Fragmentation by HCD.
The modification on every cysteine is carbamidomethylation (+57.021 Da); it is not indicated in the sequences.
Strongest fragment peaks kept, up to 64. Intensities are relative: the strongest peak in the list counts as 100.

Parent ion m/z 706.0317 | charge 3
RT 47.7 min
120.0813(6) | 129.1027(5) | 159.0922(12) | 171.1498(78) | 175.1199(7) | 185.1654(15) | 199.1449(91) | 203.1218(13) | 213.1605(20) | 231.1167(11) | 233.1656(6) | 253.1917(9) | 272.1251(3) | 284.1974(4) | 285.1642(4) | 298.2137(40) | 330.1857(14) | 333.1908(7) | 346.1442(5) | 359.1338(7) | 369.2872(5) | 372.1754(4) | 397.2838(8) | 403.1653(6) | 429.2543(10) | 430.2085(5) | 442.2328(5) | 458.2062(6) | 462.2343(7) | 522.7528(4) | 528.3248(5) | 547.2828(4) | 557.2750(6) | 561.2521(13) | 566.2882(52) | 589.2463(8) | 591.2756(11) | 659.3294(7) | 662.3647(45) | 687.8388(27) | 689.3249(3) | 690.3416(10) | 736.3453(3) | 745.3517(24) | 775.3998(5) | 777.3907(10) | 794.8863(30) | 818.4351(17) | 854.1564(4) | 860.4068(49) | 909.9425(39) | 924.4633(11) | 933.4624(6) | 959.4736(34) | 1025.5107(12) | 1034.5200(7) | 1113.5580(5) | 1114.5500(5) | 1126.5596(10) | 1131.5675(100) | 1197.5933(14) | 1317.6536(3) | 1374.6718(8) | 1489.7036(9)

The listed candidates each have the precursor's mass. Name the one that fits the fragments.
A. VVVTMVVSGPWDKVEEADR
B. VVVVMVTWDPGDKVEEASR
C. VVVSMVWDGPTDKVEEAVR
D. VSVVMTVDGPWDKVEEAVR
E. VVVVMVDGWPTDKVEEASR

It is E, VVVVMVDGWPTDKVEEASR. How many b and y ions does each candidate match? 5 for A, 17 for B, 5 for C, 3 for D and 24 for E.

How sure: near certain, 99%
Matched peaks: 1131.57 [y10]; 199.14 [b2]; 171.15 [a2]; 566.29 [y10^2]; 860.41 [y15^2]; 298.21 [b3]; 909.94 [y16^2]; 959.47 [y17^2]; 794.89 [y14^2]; 687.84 [y12^2]; 745.35 [y13^2]; 818.44 [y7]; 330.19 [int(VVM)]; 203.12 [int(VM-CO)]; 159.09 [imm W]; 231.12 [int(VM)]; 591.28 [y5]; 690.34 [y6]; 429.25 [int(VVVM)]; 1489.70 [y13]; 1374.67 [y12]; 397.28 [b4]; 1034.52 [y9]; 175.12 [y1]; 333.19 [y3]; 659.33 [y11^2]; 359.13 [int(DGW)]; 462.23 [y4]; 933.46 [y8]; 403.17 [int(MVDG)]; 458.21 [int(VDGW)]; 346.14 [int(MVD)]; 369.29 [a4]; 528.32 [b5]; 1114.55 [y10-NH3]; 1113.56 [y10-H2O]; 442.23 [int(PTDK)]; 272.13 [int(VDG)]; 1317.65 [y11]; 736.35 [y13-H2O^2]